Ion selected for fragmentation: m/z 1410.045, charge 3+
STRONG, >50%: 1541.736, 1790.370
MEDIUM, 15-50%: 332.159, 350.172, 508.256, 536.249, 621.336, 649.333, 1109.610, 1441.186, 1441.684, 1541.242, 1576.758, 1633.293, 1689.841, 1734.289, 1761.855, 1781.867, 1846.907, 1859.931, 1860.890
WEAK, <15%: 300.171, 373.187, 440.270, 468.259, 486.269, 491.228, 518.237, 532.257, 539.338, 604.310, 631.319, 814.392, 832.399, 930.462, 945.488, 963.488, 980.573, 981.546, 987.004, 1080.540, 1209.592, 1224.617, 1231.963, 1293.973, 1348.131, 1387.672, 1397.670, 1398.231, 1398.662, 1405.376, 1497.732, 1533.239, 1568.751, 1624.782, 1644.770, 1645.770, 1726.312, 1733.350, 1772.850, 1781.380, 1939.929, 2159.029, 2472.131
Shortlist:
1. YSVWIGGSILASLSTFQQMWISKQEYDESGPSIVHRK (prob. 99%)
Molecular formula: C192H291N49O57S | Calculated mass: 4227.1099 Da | Backbone bonds with an ion: 24 of 36
Marked peaks: int(WI) = 300.171, b3-H2O = 332.159, b3 = 350.172, int(SVW) = 373.187, y3 = 440.270, int(SVWI) = 486.269, b4-H2O = 518.237, b4 = 536.249, y4 = 539.338, y11-NH3^2 = 604.310, a5 = 621.336, b5-H2O = 631.319, b5 = 649.333, y14-NH3^2 = 814.392, b8-H2O = 832.399, y16^2 = 930.462, b9-H2O = 945.488, b9 = 963.488, y9 = 980.573, y17^2 = 987.004, y10 = 1109.610, y20^2 = 1209.592, y11 = 1224.617, y12 = 1387.672, y23^2 = 1397.670, y24^2 = 1441.186, y24^2 13C = 1441.684, y25^2 = 1497.732, y26^2 = 1541.242, y26^2 13C = 1541.736, y27^2 = 1576.758, b28^2 = 1624.782, y28^2 = 1633.293, y14 = 1644.770, y14 13C = 1645.770, y29^2 = 1689.841, y30^2 = 1733.350, y31^2 = 1761.855, y15 = 1772.850, y32-H2O^2 = 1781.380, y32-NH3^2 = 1781.867, y32^2 = 1790.370, y33^2 = 1846.907, y16 = 1859.931, y34^2 = 1939.929, y18 = 2159.029

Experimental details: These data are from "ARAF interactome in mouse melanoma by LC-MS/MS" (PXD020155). Species of origin: Mus musculus. Sample conditions: strain: NRAS-mutated mouse melanoma cells; material: cultured melanoma cells; medium: HAM F-12 with 10% fetal bovine serum; extract: anti-ARAF immunoprecipitation, on-bead tryptic digest. Protease: trypsin. The fragmentation method was HCD, and the measurements were made on Q Exactive HF-X.